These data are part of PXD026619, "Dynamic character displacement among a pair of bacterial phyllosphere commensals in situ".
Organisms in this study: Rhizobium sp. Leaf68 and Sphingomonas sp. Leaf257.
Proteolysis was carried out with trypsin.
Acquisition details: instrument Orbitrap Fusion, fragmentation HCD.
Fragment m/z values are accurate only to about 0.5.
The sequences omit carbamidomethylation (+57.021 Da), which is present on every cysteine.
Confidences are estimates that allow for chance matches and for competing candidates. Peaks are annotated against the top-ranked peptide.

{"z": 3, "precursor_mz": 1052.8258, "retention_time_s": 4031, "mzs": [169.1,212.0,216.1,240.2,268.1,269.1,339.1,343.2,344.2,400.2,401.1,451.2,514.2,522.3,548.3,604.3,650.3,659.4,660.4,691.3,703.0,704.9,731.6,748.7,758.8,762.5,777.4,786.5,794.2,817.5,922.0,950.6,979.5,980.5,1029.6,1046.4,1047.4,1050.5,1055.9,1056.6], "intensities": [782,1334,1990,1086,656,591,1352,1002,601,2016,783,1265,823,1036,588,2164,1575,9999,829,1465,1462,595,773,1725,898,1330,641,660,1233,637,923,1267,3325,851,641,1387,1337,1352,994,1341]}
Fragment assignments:
343.2: y3
400.2: y4
604.3: y6
691.3: y7
762.5: y8
979.5: y10
1050.5: y11
659.4: y14(2+)
703.0: y15(2+)
731.6: y16(2+)
950.6: y21(2+)
1055.9: y23(2+)
216.1: b2
514.2: b5
1046.4: b10
786.5: y17-H2O(2+)
980.5: y10 13C
Proposed sequence: SQINADASCVPNPAAAQGSPGLAGCASGFGPAR
ID confidence: 90%
Modified residues: only the fixed ones | Theoretical neutral mass: 3155.4513 Da | Mass error: +1.4 ppm | Backbone bonds with an ion: 14 of 32 | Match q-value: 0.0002 | From protein: TonB-dependent receptor (N4G62_07860, A0ABU5LPS2)